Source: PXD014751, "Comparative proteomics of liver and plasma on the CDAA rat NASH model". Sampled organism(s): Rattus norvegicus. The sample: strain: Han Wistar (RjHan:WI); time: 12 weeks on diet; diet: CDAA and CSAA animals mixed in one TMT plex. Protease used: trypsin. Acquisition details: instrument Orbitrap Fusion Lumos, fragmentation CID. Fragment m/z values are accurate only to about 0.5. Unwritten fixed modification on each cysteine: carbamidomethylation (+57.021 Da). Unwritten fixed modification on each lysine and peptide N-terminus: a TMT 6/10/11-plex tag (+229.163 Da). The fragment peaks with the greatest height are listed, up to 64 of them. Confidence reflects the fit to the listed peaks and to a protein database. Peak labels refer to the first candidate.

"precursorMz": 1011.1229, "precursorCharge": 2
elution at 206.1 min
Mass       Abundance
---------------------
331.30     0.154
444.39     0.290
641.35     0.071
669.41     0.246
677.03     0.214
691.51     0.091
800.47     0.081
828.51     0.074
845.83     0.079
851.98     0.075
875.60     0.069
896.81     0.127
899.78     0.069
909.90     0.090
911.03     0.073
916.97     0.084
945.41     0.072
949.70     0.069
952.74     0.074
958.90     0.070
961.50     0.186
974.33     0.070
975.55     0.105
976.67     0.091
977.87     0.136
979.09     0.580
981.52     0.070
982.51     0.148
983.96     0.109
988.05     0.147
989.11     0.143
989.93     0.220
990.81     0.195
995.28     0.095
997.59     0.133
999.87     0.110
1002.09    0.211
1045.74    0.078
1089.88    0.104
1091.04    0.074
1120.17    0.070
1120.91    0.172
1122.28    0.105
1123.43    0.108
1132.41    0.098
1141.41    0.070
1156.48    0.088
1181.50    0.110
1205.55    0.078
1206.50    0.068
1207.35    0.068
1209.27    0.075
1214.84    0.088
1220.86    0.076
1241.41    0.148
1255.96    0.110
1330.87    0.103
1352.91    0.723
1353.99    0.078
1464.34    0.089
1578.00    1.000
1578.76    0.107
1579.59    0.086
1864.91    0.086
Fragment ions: 331.30 is b1, 444.39 is b2, 641.35 is a4, 669.41 is b4, 677.03 is y10^2, 691.51 is y4, 1002.09 is prec-H2O^2, 1045.74 is y7, 1089.88 is b8, 1091.04 is b8 isotope, 1255.96 is y9, 1330.87 is b10, 1352.91 is y10, 1353.99 is y10 isotope, 1578.00 is y12
Ranking:
1) TIPQPPILQLSVEK: 0.98
Mods: only the fixed ones | Share of listed intensity explained: 40% | Bonds covered: 7 of 13 | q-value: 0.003 | Protein: SEC24 homolog A, COPII coat complex component (Sec24a, D3ZZA8) | Position in protein: 960-973 | Measured neutral mass: 2020.231 Da | Residues whose order the peaks leave open: P3-Q4, P6-I7, Q9-L10, S11-K14